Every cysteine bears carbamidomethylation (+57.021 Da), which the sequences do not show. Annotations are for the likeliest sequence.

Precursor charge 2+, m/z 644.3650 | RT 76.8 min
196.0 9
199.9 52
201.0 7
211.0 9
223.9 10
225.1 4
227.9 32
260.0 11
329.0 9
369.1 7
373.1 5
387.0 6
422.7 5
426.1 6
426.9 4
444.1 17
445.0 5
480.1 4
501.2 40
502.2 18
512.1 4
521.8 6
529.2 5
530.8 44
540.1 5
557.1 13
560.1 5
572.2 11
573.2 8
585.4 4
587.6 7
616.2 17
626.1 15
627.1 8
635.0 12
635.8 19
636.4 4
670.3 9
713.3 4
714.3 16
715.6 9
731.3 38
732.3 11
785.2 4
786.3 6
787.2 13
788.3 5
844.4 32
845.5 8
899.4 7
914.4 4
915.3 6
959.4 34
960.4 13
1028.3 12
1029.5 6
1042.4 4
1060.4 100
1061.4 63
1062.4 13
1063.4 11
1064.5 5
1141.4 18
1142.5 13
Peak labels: 260.0 y2 +IK, 373.1 y3 +I, 501.2 y4 +K, 616.2 y5 +D, 731.3 y6 +D, 844.4 y7 +I, 422.7 y7 2+, 959.4 y8 +D, 480.1 y8 2+, 1060.4 y9 +T, 530.8 y9 2+, 227.9 b2 +NI, 329.0 b3 +T, 444.1 b4 +D, 557.1 b5 +I, 787.2 b7 +DD, 915.3 b8 +K, 1028.3 b9 +I, 1141.4 b10 +I, 713.3 y6-H2O, 714.3 y6-NH3, 1042.4 y9-H2O, 211.0 b2-NH3, 426.1 b4-H2O, 540.1 b5-NH3, 199.9 a2, 529.2 a5, 635.0 prec-H2O 2+, 445.0 b4 isotope, 502.2 y4 isotope, 732.3 y6 isotope, 788.3 b7 isotope, 845.5 y7 isotope, 960.4 y8 isotope, 1029.5 b9 isotope, 1061.4 y9 isotope, 1142.5 b10 isotope
ID: NITDIDDKIIK
Estimated confidence: very high, 99%
Also possible: none
Modifications: none | Matched intensity: 78% | Bond coverage: 9 of 10 | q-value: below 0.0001 | Protein match: Cysteine--tRNA ligase (cysS, Q8XCT9) | Residues: 66-76 | Observed mass: 1286.715 Da

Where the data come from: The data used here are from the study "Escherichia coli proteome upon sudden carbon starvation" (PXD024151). Taxon: Escherichia coli. The sample: material: cells. Digested with trypsin. Instrument: LTQ Orbitrap Elite (fragmentation by CID). MS2 resolution: low (0.5 m/z tolerance).